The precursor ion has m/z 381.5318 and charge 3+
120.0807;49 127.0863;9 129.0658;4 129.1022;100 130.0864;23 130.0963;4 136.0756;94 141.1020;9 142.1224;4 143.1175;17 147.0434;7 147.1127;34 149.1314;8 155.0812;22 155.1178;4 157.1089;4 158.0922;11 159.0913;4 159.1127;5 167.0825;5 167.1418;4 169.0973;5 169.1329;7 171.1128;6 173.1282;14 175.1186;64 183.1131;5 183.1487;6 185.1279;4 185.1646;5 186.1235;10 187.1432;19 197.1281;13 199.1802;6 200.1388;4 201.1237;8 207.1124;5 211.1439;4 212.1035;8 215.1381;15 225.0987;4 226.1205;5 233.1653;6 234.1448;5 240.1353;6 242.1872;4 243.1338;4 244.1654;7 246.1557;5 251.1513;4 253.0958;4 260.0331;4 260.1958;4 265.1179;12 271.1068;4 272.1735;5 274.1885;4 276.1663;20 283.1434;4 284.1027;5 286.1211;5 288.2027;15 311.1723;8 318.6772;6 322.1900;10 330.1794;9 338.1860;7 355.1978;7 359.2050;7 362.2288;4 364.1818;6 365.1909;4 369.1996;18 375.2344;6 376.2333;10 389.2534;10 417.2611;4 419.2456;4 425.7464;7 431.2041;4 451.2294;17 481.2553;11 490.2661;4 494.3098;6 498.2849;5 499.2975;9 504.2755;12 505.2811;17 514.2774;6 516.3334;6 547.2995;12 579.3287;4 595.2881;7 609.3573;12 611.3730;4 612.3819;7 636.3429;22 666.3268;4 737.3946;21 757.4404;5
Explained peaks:
| m/z | ion |
|---|---|
| 175.1186 | y1 |
| 451.2294 | y3 |
| 226.1205 | y3^2 |
| 579.3287 | y4 |
| 636.3429 | y5 |
| 318.6772 | y5^2 |
| 737.3946 | y6 |
| 369.1996 | y6^2 |
| 425.7464 | y7^2 |
| 490.2661 | y8^2 |
| 157.1089 | y1-H2O |
| 158.0922 | y1-NH3 |
| 481.2553 | y8-H2O^2 |
| 265.1179 | a2 |
| 120.0807 | F immonium |
| 136.0756 | Y immonium |
First choice: YELTGKFER
Certainty: almost certain, 99%
PTMs: none
Error: -2.8 ppm
Matched intensity: 32%
Organism: Homo sapiens
Order taken from the database: F7-E8

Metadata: Taxon: Homo sapiens. Proteolytic enzyme: trypsin. The spectra come from Orbitrap Fusion Lumos, and fragmentation was by HCD.